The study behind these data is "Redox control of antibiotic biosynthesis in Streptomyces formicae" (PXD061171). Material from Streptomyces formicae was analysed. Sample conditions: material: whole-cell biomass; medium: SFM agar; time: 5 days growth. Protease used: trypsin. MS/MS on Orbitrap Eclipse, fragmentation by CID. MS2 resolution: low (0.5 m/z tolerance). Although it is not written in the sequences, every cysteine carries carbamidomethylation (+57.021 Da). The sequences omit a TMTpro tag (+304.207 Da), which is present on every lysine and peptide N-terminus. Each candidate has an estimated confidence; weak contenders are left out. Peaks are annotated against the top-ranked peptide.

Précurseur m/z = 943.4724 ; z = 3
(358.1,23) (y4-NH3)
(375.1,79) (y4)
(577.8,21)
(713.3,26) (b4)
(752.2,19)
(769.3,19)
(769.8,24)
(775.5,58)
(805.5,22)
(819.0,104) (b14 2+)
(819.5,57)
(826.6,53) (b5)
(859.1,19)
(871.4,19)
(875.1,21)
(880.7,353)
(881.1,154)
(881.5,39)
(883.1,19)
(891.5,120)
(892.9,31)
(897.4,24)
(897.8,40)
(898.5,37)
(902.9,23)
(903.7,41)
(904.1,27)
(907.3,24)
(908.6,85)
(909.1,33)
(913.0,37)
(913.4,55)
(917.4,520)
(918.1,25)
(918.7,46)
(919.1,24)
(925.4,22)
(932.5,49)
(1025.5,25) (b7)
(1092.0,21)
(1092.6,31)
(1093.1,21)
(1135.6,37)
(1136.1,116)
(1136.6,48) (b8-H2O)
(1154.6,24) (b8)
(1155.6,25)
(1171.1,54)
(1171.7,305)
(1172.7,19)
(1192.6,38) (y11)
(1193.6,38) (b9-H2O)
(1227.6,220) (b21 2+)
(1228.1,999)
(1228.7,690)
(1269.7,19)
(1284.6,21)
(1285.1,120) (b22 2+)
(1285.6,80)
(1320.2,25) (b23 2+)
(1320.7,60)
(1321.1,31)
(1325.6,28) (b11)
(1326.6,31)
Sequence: GFGFIAQEGGGPDVFVHYSAINANG (probable)
Molecular formula: C123[13C]7H187N31[15N]2O38 | Matched intensity: 15% | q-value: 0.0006 | From protein: Cold shock protein CspD (KY5_4638c, A0A291QDS1) | Position in protein: 14-38 | Protein's organism: Streptomyces formicae | Order not fixed by the main ion series: G1-F4, A6-Q7, P12-V14, F15-I21, N24-G25